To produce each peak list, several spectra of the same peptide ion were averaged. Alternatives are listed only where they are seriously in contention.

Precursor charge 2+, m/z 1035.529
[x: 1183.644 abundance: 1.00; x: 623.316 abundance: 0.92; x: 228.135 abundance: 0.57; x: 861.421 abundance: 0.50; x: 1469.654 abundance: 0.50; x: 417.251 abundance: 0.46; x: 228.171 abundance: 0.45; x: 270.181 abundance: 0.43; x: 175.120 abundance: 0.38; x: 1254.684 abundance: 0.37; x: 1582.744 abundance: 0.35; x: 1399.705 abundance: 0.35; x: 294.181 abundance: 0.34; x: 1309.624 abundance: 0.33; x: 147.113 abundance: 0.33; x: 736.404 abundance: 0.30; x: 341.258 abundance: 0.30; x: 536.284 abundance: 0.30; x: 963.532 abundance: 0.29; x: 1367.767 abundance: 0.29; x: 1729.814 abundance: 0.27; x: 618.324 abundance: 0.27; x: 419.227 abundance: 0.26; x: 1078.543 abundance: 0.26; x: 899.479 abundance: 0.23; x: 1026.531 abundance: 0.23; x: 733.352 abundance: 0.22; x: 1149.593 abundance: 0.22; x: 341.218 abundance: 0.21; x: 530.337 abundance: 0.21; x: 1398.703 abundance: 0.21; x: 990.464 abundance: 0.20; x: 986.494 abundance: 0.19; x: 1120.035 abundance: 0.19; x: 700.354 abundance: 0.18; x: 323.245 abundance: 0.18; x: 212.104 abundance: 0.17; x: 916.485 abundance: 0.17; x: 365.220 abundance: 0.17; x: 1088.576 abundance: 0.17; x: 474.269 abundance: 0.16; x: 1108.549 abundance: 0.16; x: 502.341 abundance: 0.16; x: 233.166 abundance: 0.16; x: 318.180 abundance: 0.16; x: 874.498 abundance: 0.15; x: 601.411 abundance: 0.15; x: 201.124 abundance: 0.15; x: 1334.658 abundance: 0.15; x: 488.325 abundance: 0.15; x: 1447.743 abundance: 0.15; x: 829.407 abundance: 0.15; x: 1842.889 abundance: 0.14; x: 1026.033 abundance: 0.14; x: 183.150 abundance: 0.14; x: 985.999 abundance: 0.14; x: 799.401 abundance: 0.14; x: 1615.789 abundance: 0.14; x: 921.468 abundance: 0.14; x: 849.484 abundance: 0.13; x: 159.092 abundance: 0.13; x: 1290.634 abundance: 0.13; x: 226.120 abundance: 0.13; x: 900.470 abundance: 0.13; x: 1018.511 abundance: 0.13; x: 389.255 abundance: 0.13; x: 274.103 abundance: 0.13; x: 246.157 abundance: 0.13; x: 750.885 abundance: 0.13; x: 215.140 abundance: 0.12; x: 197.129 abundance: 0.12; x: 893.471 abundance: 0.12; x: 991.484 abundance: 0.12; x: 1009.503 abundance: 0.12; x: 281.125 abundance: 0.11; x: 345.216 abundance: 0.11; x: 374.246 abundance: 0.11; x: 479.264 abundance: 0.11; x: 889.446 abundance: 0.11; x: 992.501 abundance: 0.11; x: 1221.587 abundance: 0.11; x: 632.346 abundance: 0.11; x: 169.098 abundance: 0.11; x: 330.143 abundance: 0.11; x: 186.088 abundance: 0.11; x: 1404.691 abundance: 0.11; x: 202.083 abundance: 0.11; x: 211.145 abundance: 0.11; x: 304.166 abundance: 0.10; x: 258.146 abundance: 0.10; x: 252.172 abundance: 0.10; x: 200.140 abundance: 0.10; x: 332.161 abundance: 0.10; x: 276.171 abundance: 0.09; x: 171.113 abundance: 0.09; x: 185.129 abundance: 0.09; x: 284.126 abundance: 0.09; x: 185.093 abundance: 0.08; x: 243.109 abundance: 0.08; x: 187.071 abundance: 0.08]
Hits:
  VKLFLC[+57.0215]C[+57.0215]ADNLISGNAFK, 0.99
Modified residues: carbamidomethylation on C6 and carbamidomethylation on C7
Chemical formula: C92H148N24O26S2
Protein match: Peptidase B (pepB, P37095)
Residues: 241-258
Taxon: Escherichia coli
Order not shown by the fragments: none
Fragment annotation:
- 147.113: y1
- 211.145: b2-NH3
- 228.171: b2
- 243.109: internal-GNA
- 258.146: internal-ISG
- 276.171: y2-H2O
- 294.181: y2
- 323.245: b3-H2O
- 330.143: internal-SGNA
- 341.218: internal-NLI
- 341.258: b3
- 365.220: y3
- 374.246: internal-LFL
- 389.255: internal-KLF
- 479.264: y4
- 488.325: b4
- 502.341: internal-KLFL
- 536.284: y5
- 601.411: b5
- 623.316: y6
- 736.404: y7
- 849.484: y8
- 893.471: a7
- 921.468: b7
- 963.532: y9
- 985.999: y17++
- 986.494: y17++ iso1
- 992.501: b8
- 1026.531: p-H2O++
- 1078.543: y10
- 1149.593: y11
- 1221.587: b10
- 1309.624: y12
- 1334.658: b11
- 1447.743: b12
- 1469.654: y13
- 1582.744: y14
- 1729.814: y15
- 1842.889: y16

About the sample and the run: Organism: Escherichia coli. Fragmentation by HCD.